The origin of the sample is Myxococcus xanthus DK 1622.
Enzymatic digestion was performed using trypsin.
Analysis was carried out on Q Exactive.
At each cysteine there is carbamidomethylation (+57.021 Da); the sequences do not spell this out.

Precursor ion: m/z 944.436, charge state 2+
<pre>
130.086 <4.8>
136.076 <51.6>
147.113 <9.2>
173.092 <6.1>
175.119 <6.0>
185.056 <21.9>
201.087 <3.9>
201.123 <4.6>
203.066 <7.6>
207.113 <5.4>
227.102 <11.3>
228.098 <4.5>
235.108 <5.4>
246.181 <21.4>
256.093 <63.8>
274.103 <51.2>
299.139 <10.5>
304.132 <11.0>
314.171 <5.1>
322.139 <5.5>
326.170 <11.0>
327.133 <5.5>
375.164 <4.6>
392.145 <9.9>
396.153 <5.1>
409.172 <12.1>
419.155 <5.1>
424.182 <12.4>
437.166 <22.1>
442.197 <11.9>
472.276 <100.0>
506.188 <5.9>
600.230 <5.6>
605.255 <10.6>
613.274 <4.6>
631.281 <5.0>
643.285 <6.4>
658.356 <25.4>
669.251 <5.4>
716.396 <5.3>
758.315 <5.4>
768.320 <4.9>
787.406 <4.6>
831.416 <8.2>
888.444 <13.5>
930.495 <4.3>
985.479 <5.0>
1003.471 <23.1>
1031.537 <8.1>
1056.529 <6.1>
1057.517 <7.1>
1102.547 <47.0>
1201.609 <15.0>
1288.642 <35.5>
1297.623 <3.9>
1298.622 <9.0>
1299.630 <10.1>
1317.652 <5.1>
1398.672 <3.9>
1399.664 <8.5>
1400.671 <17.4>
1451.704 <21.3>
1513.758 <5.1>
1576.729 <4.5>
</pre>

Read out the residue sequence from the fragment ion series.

Precursor: m/z 944.436; charge: 2+; neutral mass: 1886.857 Da.

y series | from C-terminus | start H2O + H+ (19.018):
y1 147.113: +128.095 = K
y2 246.181: +99.068 = V
y4 472.276: +226.095 = a gap consistent with E + P
y5 658.356: +186.080 = W
y6 787.406: +129.050 = E
y7 888.444: +101.038 = T
y8 1003.471: +115.027 = D
y9 1102.547: +99.076 = V
y10 1201.609: +99.062 = V
y11 1288.642: +87.033 = S
y12 1451.704: +163.062 = Y
The last y ion falls 436.16 short of MH+, which corresponds to an unread stretch

b fragments, read from the N-terminus, starting with one proton (1.007):
b2 203.066: +202.059 = a gap consistent with A + M, or D + S
b3 274.103: +71.037 = A
b4 437.166: +163.063 = Y
b5 600.230: +163.064 = Y

What the steps support is [202.059 Da]AYYSVVDTEW[226.095 Da]VK; they leave the rest open.

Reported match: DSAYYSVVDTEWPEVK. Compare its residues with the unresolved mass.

DS accounts for the 202.059 gap (calc. 202.059).
PE accounts for the 226.095 gap (calc. 226.095).
The whole peptide comes to 1886.857 Da, against 1886.857 measured.

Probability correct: 99%
Annotated peaks:
y4 472.276
b3-H2O 256.093
Y immonium 136.076
b3 274.103
y9 1102.547
y11 1288.642
y5 658.356
y8 1003.471
b4 437.166
b2-H2O 185.056
y2 246.181
y12 1451.704
y10 1201.609
y7 888.444
a4 409.172
int. PE 227.102
int. PEV 326.170
int. YY-CO 299.139
y1 147.113
b2 203.066
b5 600.230
int. YY 327.133
int. SAY 322.139
int. AY 235.108
int. AY-CO 207.113
b6-H2O 669.251
b4-H2O 419.155
int. VVD 314.171
b7-H2O 768.320
y1-NH3 130.086
y6 787.406
Likely interfering peptide: TAMALTGNAALLDSSYMR (2+, m/z 943.46): b2 173.092, y1 175.119, b3 304.132, y5 643.285, y6 758.315, y12 1297.623, y13 1398.672